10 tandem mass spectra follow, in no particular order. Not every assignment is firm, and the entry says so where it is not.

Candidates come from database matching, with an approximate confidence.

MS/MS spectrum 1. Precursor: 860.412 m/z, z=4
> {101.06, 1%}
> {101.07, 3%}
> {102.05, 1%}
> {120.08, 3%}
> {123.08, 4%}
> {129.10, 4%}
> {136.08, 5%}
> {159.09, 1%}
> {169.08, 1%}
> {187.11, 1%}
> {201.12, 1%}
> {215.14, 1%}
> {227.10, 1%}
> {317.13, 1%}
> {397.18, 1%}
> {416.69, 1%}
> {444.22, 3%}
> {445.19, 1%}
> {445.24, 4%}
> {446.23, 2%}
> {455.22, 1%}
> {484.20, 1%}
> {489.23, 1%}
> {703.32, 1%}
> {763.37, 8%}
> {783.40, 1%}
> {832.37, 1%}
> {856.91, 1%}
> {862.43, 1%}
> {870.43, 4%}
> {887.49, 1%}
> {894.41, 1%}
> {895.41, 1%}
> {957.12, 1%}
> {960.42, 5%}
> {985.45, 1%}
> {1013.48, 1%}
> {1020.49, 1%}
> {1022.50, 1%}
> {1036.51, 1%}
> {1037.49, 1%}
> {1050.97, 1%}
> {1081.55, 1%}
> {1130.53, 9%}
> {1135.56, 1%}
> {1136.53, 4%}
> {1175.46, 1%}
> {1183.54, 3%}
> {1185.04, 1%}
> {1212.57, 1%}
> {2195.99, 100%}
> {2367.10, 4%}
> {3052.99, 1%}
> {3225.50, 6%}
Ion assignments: nothing assigned
Possible peptides: no reliable match

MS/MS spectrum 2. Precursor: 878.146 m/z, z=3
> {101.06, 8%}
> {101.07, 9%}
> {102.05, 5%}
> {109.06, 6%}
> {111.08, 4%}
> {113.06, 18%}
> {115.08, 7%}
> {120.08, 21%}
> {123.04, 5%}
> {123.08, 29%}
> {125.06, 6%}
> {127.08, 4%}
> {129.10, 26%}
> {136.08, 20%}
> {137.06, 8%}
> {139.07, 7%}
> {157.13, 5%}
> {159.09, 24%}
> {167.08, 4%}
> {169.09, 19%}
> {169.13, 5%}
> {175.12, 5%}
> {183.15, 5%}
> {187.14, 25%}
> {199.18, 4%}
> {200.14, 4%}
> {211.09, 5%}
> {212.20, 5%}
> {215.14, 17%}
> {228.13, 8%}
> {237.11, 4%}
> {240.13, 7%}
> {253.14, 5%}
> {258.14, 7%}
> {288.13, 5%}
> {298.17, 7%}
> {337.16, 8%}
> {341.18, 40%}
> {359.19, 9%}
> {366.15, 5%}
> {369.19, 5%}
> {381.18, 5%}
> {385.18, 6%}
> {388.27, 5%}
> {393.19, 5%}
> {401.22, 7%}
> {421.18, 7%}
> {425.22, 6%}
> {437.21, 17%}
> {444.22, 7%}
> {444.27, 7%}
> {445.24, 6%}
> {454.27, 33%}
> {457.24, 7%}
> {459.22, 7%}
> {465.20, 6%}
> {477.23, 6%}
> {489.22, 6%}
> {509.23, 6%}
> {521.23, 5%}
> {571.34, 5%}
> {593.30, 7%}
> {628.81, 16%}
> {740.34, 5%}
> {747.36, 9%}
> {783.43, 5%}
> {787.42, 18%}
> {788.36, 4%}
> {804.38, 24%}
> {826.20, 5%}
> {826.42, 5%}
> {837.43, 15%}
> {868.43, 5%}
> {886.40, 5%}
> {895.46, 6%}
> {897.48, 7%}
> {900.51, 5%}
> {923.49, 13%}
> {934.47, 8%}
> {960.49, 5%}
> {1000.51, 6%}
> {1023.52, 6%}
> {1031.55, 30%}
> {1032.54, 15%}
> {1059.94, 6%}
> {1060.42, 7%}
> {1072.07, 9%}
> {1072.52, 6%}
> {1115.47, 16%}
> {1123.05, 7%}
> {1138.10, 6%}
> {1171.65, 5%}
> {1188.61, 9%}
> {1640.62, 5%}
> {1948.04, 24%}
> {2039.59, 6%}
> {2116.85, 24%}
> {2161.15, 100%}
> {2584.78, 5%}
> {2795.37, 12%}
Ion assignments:
ion	m/z
y21	2161.15
b3-H2O	341.18
b4-H2O	454.27
y20++	1031.55
y1-H2O	129.10
b7	787.42
y18++	923.49
b3	359.19
y21-H2O++	1072.07
internal GIG	228.13
b2	258.14
b2-H2O	240.13
y11	1171.65
b8-H2O	826.42
b5	571.34
y2-H2O	200.14
Possible peptides:
1. [Carbamyl]-TLTLVDTGIGM[Oxidation]TKADLINNLGTIAK (prob. 0.25)
2. [Carbamyl]-TLTIVDTGIGM[Oxidation]TKADLINNLGTIAK (prob. 0.15)

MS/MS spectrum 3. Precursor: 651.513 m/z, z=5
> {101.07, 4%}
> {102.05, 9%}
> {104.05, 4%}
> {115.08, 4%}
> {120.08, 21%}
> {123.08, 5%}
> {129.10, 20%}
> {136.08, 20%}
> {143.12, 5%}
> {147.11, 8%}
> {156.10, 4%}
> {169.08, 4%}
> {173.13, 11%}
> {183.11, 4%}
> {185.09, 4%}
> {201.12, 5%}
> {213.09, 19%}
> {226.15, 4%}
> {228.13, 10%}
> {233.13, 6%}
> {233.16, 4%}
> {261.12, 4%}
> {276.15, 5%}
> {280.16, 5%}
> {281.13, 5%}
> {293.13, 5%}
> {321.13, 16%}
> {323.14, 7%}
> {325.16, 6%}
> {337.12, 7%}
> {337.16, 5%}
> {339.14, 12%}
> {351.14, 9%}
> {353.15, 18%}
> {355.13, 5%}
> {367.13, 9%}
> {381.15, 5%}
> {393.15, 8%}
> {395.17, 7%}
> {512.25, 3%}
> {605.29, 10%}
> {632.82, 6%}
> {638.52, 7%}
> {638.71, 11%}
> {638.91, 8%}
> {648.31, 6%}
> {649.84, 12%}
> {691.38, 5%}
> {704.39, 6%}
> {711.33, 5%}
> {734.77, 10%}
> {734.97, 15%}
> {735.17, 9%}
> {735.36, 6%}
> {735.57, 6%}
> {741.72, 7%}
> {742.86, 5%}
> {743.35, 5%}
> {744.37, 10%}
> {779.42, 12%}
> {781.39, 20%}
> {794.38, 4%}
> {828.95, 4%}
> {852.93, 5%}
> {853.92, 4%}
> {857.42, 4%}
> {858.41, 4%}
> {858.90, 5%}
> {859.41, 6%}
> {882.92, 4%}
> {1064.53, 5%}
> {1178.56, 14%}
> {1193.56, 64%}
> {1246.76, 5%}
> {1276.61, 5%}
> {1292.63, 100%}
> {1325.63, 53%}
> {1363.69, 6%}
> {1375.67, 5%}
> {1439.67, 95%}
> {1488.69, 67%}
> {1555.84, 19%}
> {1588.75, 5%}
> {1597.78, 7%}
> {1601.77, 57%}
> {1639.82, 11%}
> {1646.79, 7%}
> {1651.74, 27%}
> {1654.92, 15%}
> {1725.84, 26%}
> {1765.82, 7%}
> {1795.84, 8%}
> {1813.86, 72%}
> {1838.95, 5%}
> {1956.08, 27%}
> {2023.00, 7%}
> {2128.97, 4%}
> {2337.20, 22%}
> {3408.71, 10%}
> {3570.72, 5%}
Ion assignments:
ion	m/z
b11	1292.63
b12	1439.67
y14	1813.86
y11	1488.69
b10	1193.56
y12	1601.77
y10	1325.63
b14	1651.74
imm. F	120.08
imm. Y	136.08
y1-H2O	129.10
b7	781.39
internal PD	213.09
y9	1178.56
internal IS-CO	173.13
y6	744.37
y14+++	605.29
imm. E	102.05
y1	147.11
y14-H2O	1795.84
y13++ M+1	859.41
b12-CH4SO	1375.67
b12-H2O++	711.33
y2	276.15
internal IS	201.12
b9	1064.53
y13++	858.90
internal IS-H2O	183.11
internal PD-CO	185.09
imm. M	104.05
b15++	882.92
internal PWEV	512.25
Possible peptides:
1. GTISREHPWEVM[Oxidation]PDLYFYRDPEEIEK with an M+1 precursor (prob. 0.99)
Mods: oxidation on M12

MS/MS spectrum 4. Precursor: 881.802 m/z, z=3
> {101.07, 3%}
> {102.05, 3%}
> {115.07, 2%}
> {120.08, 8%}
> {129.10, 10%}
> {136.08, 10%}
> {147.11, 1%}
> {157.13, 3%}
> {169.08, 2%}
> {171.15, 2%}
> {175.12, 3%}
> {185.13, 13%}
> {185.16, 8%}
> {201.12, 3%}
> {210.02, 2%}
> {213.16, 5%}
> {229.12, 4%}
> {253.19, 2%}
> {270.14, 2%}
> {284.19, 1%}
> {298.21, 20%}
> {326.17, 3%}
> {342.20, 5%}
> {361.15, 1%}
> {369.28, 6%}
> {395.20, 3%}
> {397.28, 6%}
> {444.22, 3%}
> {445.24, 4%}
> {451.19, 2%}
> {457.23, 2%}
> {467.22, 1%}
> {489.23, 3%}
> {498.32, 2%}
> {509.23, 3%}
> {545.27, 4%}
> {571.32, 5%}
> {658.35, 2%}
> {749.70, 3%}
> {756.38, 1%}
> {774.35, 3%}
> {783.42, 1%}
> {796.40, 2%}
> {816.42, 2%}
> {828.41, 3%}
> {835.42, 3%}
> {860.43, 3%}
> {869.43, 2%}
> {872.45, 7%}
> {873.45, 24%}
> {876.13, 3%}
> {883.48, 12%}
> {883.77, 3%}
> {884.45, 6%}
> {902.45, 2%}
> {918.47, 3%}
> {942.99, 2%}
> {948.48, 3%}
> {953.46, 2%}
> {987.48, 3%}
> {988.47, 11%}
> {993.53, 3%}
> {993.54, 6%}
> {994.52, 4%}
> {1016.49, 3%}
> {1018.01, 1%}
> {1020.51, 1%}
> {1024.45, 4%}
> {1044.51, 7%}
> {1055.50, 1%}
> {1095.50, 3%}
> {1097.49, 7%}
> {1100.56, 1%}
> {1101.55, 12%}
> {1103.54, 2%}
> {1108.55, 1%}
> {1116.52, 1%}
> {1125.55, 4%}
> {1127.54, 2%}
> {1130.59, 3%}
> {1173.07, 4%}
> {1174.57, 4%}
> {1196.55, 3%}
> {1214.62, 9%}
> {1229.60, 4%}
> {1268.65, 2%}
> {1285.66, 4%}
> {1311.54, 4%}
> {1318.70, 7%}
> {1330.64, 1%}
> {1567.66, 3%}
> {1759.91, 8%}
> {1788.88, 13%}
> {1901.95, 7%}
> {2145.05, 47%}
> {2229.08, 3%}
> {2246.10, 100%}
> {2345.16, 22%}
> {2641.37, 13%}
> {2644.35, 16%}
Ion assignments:
ion	m/z
y21	2246.10
y20	2145.05
y22	2345.16
b3	298.21
y16	1788.88
b2	185.13
y1-H2O	129.10
internal LV-CO	185.16
imm. F	120.08
y19++	1044.51
y17	1901.95
b4	397.28
a4	369.28
internal LV	213.16
internal ELV	342.20
y22++	1173.07
a2	157.13
y21-NH3	2229.08
internal VT	201.12
imm. E	102.05
y4	451.19
b16-H2O++	796.40
b5	498.32
y17-NH3++	942.99
internal ALV	284.19
y13-H2O++	756.38
y1	147.11
Possible peptides:
1. LALVTGGEIASTFDHPELVKLGSC[Carbamidomethyl]K with an M+1 precursor (prob. 0.90)
Mods: carbamidomethylation on C24

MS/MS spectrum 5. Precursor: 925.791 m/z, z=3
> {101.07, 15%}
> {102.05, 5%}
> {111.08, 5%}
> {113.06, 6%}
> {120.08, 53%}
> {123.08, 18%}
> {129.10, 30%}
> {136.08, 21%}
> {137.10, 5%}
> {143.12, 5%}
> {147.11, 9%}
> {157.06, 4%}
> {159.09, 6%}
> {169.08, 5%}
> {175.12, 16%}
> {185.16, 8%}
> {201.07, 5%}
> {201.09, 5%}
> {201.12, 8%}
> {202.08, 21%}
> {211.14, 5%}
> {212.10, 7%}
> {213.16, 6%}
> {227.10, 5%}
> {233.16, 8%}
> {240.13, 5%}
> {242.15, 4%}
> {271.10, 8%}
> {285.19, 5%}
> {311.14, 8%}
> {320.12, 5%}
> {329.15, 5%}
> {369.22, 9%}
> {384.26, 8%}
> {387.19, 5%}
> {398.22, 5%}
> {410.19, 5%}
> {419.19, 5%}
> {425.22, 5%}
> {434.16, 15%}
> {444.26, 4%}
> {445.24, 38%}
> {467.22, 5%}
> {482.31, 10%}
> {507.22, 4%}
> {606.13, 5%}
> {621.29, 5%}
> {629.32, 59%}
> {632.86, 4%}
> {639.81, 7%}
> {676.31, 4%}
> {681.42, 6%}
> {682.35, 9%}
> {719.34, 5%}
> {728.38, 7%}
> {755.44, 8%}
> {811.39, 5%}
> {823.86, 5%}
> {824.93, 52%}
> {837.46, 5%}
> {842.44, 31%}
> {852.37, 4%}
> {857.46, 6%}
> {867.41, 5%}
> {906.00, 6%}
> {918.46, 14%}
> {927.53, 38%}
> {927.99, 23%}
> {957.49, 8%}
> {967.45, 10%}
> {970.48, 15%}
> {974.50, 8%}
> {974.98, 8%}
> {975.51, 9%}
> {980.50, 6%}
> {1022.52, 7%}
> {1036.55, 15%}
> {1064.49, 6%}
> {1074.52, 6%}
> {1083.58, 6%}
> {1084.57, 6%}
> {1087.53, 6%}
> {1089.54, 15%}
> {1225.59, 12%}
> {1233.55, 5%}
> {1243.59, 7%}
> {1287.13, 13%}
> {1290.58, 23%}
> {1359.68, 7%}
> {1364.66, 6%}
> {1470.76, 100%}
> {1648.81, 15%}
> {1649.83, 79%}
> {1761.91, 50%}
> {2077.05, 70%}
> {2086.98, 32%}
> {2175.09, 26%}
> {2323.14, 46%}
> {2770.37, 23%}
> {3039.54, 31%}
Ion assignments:
ion	m/z
y17	2077.05
imm. F	120.08
y14++	824.93
y15	1761.91
b2	202.08
imm. Y	136.08
y1	175.12
b4-H2O	434.16
y21++	1287.13
y4	482.31
y3	369.22
b3-H2O	271.10
y16++	974.50
b21-NH3++	1243.59
imm. W	159.09
imm. E	102.05
Possible peptides:
1. NSSYFVEWIPNNVK[Crotonyl]TAVC[Carbamidomethyl]DIPPR with an M+1 precursor (prob. 0.40)

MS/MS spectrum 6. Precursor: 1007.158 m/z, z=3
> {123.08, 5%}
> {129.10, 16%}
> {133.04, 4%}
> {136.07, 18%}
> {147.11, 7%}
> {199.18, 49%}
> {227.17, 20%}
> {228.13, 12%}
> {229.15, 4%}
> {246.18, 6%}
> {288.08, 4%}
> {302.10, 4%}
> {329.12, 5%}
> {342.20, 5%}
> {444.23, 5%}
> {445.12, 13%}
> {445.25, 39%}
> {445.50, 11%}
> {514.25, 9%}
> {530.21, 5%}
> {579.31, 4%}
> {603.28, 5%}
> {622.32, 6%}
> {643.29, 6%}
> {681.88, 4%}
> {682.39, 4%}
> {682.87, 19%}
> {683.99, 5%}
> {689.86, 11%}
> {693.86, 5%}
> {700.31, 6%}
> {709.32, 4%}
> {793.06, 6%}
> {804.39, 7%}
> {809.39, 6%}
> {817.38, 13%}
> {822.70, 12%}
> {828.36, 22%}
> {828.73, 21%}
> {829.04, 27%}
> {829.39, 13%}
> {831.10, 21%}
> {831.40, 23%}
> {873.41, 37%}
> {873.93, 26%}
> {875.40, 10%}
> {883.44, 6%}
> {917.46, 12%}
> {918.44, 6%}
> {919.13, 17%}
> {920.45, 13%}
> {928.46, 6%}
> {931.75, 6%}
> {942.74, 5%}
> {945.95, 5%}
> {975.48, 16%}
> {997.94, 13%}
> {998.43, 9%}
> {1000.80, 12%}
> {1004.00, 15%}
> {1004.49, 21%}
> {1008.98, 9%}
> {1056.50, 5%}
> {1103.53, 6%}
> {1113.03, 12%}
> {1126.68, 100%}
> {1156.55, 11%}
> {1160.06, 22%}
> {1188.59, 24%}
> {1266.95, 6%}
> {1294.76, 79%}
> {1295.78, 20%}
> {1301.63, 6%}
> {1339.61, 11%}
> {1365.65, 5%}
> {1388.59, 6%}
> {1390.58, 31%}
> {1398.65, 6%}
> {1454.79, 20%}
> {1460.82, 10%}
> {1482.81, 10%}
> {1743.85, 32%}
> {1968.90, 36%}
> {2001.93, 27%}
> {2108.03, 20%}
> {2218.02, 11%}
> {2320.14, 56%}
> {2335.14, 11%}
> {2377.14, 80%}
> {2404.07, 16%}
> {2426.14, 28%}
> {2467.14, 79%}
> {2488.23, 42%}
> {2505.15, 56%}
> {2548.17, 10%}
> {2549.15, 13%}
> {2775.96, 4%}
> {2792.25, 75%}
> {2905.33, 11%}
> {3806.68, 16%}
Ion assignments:
ion	m/z
y10	1126.68
y12	1294.76
y27	2792.25
y24	2505.15
a2	199.18
y23++	1188.59
y22++	1160.06
b2	227.17
y20	2108.03
y13	1454.79
imm. Y	136.07
y1-H2O	129.10
y18++	975.48
y19++	1004.00
precursor-H2O+++	1000.80
y28	2905.33
b5	514.25
y1	147.11
y25-H2O++	1301.63
b7	700.31
b6	643.29
y2	246.18
internal C[Carbamidomethyl]PA	329.12
b3	342.20
imm. C(cam)	133.04
y2-NH3	229.15
internal DGD	288.08
internal GDE	302.10
Possible peptides:
1. LLDGDEGPNTGGM[Oxidation]GAYC[Carbamidomethyl]PAPQVSKDLLVK with an M+1 precursor (prob. 0.99)
Mods: oxidation on M13 and carbamidomethylation on C17; Source protein: Trifunctional purine biosynthetic protein adenosine-3 (Gart, Q64737); Location: 221-249

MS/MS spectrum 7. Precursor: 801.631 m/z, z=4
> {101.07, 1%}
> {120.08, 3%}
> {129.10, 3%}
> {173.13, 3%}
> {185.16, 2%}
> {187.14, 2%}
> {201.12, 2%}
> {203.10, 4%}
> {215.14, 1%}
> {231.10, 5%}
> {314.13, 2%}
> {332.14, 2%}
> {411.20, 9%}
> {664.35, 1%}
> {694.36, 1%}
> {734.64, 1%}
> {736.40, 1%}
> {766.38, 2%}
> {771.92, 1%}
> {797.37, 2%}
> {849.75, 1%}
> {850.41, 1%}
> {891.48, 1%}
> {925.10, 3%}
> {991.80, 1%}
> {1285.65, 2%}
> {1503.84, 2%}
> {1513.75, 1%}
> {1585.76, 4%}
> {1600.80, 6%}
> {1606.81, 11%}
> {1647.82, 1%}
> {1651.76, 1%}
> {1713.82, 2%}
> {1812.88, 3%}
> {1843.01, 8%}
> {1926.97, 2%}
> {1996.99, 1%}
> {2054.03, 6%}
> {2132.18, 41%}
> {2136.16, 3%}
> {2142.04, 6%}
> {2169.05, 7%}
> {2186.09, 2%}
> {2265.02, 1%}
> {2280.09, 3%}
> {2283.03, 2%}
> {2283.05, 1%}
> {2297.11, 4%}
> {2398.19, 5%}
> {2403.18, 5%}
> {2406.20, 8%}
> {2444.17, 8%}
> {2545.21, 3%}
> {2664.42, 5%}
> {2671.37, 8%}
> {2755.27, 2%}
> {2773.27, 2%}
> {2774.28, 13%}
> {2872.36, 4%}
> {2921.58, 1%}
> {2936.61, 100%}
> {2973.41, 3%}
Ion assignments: nothing assigned
Possible peptides: unassigned

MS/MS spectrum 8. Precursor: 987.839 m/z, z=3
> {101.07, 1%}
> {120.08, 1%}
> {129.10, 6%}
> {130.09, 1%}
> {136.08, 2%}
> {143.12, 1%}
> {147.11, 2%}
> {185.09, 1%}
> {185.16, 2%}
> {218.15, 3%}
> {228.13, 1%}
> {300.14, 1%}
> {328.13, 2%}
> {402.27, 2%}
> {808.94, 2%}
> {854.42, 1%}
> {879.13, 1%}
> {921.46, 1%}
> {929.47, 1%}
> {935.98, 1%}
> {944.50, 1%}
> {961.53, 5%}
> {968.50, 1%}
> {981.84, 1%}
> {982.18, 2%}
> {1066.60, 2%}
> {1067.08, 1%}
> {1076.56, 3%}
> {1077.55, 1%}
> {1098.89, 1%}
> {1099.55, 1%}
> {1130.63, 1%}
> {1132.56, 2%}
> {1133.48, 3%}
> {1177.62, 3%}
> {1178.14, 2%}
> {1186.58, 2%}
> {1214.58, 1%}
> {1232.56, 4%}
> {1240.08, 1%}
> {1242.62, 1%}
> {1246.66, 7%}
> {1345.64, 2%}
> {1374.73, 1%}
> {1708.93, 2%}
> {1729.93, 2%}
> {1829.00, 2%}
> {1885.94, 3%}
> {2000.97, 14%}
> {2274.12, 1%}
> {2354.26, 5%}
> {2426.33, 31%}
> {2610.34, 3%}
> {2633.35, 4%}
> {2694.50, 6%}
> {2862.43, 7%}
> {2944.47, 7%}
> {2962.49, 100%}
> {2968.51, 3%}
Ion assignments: nothing assigned
Possible peptides: unidentified

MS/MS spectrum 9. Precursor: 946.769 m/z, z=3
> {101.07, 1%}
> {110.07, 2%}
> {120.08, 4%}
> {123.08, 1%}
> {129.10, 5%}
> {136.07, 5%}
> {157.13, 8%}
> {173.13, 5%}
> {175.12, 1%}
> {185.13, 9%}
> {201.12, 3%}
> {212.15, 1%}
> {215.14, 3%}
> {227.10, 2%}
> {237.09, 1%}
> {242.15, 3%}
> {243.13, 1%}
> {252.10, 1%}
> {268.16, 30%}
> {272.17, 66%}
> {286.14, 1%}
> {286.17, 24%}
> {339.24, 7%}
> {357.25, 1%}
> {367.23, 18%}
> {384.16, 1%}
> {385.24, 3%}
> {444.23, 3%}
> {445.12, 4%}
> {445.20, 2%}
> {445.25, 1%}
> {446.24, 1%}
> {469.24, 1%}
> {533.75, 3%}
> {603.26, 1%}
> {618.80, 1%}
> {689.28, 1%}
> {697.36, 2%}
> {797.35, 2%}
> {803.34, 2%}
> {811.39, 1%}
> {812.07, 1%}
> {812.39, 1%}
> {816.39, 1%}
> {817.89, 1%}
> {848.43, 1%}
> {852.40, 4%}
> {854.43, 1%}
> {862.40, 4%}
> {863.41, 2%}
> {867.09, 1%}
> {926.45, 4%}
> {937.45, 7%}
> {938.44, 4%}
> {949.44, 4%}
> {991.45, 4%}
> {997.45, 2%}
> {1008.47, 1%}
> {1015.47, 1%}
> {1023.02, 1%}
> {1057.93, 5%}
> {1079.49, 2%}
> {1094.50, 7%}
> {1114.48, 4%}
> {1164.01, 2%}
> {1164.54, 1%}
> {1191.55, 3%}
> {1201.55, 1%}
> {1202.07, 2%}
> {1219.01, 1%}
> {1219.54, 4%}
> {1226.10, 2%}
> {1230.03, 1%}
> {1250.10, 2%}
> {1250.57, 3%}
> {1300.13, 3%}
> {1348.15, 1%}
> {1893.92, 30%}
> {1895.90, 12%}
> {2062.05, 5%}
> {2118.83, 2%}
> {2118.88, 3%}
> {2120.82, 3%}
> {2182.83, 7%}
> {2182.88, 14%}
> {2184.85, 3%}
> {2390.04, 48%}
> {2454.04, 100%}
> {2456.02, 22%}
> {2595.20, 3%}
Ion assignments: nothing assigned
Possible peptides: not identified

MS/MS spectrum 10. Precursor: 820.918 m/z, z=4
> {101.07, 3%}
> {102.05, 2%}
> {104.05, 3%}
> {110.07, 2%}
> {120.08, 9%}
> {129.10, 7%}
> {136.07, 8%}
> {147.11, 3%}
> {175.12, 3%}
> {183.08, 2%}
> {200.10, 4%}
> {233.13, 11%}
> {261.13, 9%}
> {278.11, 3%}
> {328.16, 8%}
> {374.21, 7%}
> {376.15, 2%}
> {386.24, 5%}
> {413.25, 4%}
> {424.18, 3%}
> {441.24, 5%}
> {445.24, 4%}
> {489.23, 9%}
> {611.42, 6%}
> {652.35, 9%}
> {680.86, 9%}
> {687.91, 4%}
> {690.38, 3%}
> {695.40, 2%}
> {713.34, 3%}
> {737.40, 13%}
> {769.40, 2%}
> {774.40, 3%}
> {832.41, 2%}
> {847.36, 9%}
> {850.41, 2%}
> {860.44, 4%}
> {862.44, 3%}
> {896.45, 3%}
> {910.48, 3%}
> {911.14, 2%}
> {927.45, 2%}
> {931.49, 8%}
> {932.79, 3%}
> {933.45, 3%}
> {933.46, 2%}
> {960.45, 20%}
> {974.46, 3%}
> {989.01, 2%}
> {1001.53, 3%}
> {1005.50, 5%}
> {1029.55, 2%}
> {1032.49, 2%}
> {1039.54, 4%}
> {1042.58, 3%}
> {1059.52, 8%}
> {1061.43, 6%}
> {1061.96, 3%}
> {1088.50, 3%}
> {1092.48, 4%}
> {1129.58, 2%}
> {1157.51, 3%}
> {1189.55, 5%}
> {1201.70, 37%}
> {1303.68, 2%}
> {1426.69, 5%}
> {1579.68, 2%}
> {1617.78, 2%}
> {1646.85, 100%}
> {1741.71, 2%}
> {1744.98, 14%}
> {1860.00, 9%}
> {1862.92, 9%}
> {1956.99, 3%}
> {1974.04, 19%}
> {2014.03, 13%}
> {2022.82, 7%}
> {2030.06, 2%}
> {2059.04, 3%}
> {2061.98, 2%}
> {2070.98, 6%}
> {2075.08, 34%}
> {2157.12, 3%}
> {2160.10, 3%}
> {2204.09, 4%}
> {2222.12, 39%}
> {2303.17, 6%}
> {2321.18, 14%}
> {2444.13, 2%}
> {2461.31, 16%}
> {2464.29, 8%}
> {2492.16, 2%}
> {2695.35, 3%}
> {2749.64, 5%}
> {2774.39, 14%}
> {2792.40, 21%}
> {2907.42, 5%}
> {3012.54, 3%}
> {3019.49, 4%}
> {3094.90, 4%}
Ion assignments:
ion	m/z
y20	2222.12
y19	2075.08
b9	960.45
y18	1974.04
y16	1744.98
y21	2321.18
b8	847.36
y17	1860.00
b10	1059.52
y10+++	374.21
y1-H2O	129.10
y21-H2O	2303.17
y4	386.24
y20-H2O	2204.09
y1	147.11
imm. M	104.05
y21+++	774.40
imm. Q	101.07
y18-NH3	1956.99
y19-NH3++	1029.55
imm. H	110.07
y12++	695.40
imm. E	102.05
Possible peptides:
1. M[Dioxidation]LLDPMGGIVM[Oxidation]TNDGNAILREIQVQHPAAK (prob. 0.20)
2. MLLDPM[Dioxidation]GGIVM[Oxidation]TNDGNAILREIQVQHPAAK (prob. 0.20)

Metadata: Species in the dataset: Homo sapiens and Mus musculus. The study asks how polyglutamine-expanded huntingtin disrupts translation, leading to ribosome pausing, collisions and eIF5A depletion in Huntington's disease models. Proteomics was done on isolated polysomes, including RNase-digested polysomes, and on detergent-resistant aggregate fractions from HD mouse brain and cultured cells. Proteolysis: trypsin. The software merged each recognised isotope cluster into one peak at charge 1.